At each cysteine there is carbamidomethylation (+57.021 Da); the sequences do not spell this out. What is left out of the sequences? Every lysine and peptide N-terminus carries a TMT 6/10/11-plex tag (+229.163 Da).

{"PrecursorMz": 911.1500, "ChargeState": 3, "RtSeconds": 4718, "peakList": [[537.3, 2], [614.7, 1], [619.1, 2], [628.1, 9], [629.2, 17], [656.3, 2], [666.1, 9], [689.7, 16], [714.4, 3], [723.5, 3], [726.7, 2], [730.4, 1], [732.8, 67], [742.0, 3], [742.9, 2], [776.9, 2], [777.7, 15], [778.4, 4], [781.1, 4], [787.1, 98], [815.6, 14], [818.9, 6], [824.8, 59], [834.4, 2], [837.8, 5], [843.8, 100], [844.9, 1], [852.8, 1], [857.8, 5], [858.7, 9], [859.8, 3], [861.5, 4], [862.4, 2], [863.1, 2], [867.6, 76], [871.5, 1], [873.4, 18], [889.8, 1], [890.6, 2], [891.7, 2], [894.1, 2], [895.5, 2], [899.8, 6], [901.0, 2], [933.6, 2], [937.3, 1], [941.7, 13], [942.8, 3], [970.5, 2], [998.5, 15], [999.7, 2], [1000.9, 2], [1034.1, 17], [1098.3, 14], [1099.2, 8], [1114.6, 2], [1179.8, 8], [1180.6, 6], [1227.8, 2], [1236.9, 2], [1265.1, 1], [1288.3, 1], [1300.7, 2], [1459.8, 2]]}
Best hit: EELIANKPEFDHLAEYLGAN (99%)
Modified residues: only the fixed ones
Chemical formula: C118[13C]8H193N27[15N]2O38
Theoretical neutral mass: 2730.4270 Da
Error: +0.4 ppm
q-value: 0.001
Source protein: Amidophosphoribosyltransferase (PPAT, Q06203)
Protein positions: 436-455
Protein's organism: Homo sapiens
Peptide ends: one end was not made by the enzyme
Identified fragments:
- b12+++, 628.1
- b7++, 629.2
- y6 or b13+++, 666.1
- y12++ or b14+++, 689.7
- b4, 714.4
- b15+++, 732.8
- b9++, 742.0
- b16+++, 787.1
- b10++, 815.6
- b17+++, 824.8
- b18+++, 843.8
- b19+++, 867.6
- b11++, 873.4
- b12++, 941.7
- b13++, 998.5
- b15++, 1098.3
- b16++, 1179.8

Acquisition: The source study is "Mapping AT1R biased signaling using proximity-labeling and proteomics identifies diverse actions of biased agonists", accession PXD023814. This sample is of Homo sapiens origin. Conditions of this sample: material: cells (streptavidin-enriched proximity-labeled proteins); genotype: doxycycline-inducible AT1R-APEX overexpression; extract: biotin-streptavidin enrichment; method: TMT multiplexed labeling, Orbitrap. Proteolytic enzyme: trypsin. Fragmentation mode: CID. Expect fragment mass errors of up to 0.5 m/z.